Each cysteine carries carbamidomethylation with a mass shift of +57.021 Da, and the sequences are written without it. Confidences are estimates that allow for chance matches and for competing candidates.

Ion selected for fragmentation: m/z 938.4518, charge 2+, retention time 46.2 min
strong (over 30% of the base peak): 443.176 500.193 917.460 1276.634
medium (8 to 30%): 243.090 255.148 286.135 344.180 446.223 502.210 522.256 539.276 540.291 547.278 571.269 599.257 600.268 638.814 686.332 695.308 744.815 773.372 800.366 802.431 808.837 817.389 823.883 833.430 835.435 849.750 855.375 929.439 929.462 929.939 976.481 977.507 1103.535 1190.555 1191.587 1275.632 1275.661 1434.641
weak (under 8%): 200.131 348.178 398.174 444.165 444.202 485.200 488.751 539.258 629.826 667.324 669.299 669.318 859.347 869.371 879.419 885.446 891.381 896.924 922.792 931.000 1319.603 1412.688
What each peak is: [(446.223, "y4"), (547.278, "y5 +T"), (802.431, "y8 +ALA"), (917.460, "y9 +N[Deamidated]"), (1103.535, "y10 +W"), (1190.555, "y11 +S"), (1319.603, "y12 +E"), (817.389, "y15^2 +TVN"), (344.180, "b3 +IET"), (686.332, "b6 +VNE"), (773.372, "b7 +S"), (539.276, "b5-H2O"), (669.318, "b6-NH3"), (1412.688, "b13-H2O"), (929.439, "p-H2O^2"), (929.939, "p-NH3^2")]
Candidate: IETVNESWN[Deamidated]ALATPSDK
Reliability: firm
Elemental formula: C81H126N20O31 | Intensity explained: 27% | Bond coverage: 9 of 16 | Neutral mass: 1874.889 Da | Residues the ladder does not order: I1-E2, V4-N5, A10-A12, P14-K17

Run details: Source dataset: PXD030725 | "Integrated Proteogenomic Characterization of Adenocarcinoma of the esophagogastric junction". The biological source of the sample is Homo sapiens. Protease used: trypsin. The experiment used autoflex as its mass spectrometer.